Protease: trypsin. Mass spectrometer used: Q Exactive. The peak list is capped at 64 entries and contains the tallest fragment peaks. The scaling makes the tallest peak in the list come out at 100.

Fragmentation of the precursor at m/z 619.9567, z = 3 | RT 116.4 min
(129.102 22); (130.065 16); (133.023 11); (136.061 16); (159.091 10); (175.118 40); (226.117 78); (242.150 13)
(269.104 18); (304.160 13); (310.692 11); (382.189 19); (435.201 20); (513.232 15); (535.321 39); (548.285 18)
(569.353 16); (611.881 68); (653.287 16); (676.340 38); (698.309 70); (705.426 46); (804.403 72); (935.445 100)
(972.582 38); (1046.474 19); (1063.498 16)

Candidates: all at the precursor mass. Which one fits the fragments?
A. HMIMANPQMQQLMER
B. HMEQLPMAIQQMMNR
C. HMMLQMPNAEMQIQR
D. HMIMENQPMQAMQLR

A, i.e. HMIMANPQMQQLMER.

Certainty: firm, 99%
Peak identities: 935.445 = y_7; 226.117 = PQ internal; 804.403 = y_6; 698.309 = b_6; 175.118 = y_1; 676.340 = y_5; 435.201 = y_3; 382.189 = b_3; 1046.474 = y_8-NH3; 548.285 = y_4; 269.104 = b_2; 1063.498 = y_8; 513.232 = b_4; 304.160 = y_2; 242.150 = QL internal